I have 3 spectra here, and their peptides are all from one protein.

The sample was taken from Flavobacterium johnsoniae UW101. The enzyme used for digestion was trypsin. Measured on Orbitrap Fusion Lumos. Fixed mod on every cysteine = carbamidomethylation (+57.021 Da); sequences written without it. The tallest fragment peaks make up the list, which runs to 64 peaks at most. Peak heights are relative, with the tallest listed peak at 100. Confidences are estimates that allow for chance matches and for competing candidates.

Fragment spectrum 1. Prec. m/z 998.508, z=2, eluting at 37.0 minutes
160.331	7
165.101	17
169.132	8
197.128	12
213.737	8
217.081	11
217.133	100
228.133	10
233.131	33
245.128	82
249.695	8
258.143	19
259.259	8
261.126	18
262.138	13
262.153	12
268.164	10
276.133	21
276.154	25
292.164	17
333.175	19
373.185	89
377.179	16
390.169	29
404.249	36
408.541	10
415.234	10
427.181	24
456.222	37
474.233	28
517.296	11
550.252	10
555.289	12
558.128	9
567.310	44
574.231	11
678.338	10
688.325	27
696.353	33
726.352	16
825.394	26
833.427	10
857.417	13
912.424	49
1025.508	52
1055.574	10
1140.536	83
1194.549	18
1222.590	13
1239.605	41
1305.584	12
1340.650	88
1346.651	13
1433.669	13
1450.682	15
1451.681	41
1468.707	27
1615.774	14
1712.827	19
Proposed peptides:
#1 LGIPFQTVDLSEEYKEK, probability 99%
Fragment ions: 217.081: SE internal | 217.133: PF-CO internal | 245.128: PF internal | 258.143: y2-H2O | 268.164: GIP internal | 276.133: FQ internal | 276.154: y2 | 292.164: YK internal | 373.185: PFQ internal | 377.179: FQT internal | 404.249: y3 | 415.234: GIPF internal | 474.233: PFQT internal | 550.252: EEYK internal | 567.310: y4 | 678.338: y5-H2O | 688.325: PFQTVD internal | 696.353: y5 | 825.394: y6 | 912.424: y7 | 1025.508: y8 | 1140.536: y9 | 1239.605: y10 | 1340.650: y11 | 1451.681: y12-NH3 | 1468.707: y12 | 1615.774: y13 | 1712.827: y14

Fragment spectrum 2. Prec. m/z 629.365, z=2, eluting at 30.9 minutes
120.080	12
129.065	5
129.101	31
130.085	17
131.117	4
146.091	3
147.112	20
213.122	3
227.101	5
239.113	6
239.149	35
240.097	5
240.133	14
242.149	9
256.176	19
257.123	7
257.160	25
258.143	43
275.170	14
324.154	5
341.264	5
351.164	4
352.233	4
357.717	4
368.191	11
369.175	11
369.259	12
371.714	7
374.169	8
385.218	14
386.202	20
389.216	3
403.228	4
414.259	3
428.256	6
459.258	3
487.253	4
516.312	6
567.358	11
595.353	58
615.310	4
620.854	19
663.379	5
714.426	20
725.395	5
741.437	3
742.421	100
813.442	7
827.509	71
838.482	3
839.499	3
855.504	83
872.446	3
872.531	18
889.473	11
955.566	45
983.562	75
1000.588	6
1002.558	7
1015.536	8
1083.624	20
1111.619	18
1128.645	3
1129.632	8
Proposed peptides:
#1 VRLPEFLQQK, probability 99%
Fragment ions: 120.080: imm F | 129.101: y1-H2O | 130.085: y1-NH3 | 147.112: y1 | 227.101: PE internal | 239.149: b2-NH3 | 242.149: LQ internal | 256.176: b2 | 257.123: QQ internal | 257.160: y2-H2O | 258.143: y2-NH3 | 275.170: y2 | 341.264: a3 | 352.233: b3-NH3 | 369.259: b3 | 371.714: b6^2 | 374.169: PEF internal | 385.218: y3-H2O | 386.202: y3-NH3 | 389.216: FLQ internal | 403.228: y3 | 428.256: b7^2 | 487.253: LPEF internal | 516.312: y4 | 567.358: a5 | 595.353: b5 | 615.310: PEFLQ internal | 620.854: precursor-NH3^2 | 663.379: y5 | 714.426: a6 | 725.395: b6-NH3 | 742.421: b6 | 827.509: a7 | 838.482: b7-NH3 | 855.504: b7 | 872.446: y7-NH3 | 889.473: y7 | 955.566: a8 | 983.562: b8 | 1002.558: y8 | 1083.624: a9 | 1111.619: b9

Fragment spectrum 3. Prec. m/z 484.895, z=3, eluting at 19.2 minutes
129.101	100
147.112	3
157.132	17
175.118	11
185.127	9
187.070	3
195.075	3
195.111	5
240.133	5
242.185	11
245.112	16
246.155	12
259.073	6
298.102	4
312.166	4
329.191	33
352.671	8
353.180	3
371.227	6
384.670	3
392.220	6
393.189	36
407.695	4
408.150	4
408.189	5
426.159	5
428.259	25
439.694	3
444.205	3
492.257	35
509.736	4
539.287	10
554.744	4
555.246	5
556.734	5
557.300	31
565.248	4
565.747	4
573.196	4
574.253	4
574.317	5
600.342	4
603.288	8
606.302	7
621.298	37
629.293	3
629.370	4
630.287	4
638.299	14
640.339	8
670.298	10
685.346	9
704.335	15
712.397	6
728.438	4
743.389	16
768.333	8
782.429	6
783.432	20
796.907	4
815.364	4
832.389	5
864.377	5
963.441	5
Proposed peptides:
#1 LKEGEQM(ox)EVM(ox)AR, probability 99%
Fragment ions: 175.118: y1 | 187.070: EG internal | 242.185: b2 | 246.155: y2 | 329.191: y3-CH4SO | 352.671: y6-CH4SO^2 | 371.227: b3 | 384.670: y6^2 | 393.189: y3 | 428.259: y4-CH4SO | 439.694: y7-H2O^2 | 444.205: KEGE internal | 492.257: y4 | 557.300: y5-CH4SO | 603.288: y5-H2O | 621.298: y5 | 638.299: y11-CH4SO^2 | 670.298: y11^2 | 685.346: b6 | 704.335: y6-CH4SO | 768.333: y6 | 832.389: b7

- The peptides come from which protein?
  tRNA-specific 2-thiouridylase MnmA (mnmA, A5FHA9).

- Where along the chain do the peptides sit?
  LGIPFQTVDLSEEYKEK (63-79), VRLPEFLQQK (205-214), LKEGEQMEVMAR (333-344).

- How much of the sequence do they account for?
  Sequence coverage is 10% (39 of 395 residues).